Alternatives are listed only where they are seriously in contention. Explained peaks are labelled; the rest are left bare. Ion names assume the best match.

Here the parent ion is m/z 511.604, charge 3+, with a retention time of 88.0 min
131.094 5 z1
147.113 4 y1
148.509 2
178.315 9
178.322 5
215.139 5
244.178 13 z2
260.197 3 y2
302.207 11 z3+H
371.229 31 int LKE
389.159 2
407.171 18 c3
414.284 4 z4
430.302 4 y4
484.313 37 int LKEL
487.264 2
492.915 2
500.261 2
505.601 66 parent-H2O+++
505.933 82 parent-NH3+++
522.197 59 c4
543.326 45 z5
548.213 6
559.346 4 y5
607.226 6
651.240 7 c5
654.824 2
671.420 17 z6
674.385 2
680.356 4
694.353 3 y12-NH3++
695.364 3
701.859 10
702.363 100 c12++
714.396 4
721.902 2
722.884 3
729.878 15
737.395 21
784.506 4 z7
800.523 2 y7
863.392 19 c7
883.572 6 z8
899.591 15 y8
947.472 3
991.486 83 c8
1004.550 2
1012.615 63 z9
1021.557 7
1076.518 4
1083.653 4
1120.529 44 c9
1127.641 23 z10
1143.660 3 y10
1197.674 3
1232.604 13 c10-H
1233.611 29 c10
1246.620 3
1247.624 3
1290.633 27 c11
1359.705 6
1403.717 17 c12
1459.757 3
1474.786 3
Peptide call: QTC[+57.0215]DEVLKELGIK
Match probability: 0.99
Modified residues: carbamidomethylation on C3; Molecular formula: C65H113N17O23S; Theoretical neutral mass: 1531.7916 Da; Matched intensity: 85%; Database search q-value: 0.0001; Precursor neutral mass: 1531.790 Da; Stretches of unproven order: Q1-C3

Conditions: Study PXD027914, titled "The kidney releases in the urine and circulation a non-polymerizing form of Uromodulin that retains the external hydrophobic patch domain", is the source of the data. Protease for the digest: trypsin. Dissociation method: EThcD.